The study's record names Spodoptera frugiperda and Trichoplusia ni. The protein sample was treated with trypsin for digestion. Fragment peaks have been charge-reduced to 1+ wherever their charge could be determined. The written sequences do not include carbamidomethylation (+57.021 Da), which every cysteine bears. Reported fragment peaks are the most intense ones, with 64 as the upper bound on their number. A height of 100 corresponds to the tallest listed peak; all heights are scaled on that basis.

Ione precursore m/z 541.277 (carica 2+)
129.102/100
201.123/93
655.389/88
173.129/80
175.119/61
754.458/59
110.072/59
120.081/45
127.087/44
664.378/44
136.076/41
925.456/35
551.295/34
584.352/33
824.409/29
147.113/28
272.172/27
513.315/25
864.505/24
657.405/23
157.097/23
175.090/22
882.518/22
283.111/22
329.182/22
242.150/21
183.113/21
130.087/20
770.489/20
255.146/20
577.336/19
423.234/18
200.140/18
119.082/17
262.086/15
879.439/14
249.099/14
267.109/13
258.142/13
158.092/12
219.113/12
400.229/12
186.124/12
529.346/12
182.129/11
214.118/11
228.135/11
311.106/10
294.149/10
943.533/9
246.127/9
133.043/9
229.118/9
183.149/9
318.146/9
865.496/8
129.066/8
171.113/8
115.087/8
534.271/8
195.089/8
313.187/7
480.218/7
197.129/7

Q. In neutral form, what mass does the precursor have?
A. The calculation (m/z − 1.00728) × 2 returns 1080.539 Da.

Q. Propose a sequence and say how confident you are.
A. GVTCLQFTR 0.99

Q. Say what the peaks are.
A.
- a2, 129.102
- y1, 175.119
- imm(F), 120.081
- y5, 664.378
- y7, 925.456
- y4, 551.295
- y6, 824.409
- b2, 157.097
- y3, 423.234
- b3, 258.142
- y1-NH3, 158.092
- imm(C(cam)), 133.043
- y4-NH3, 534.271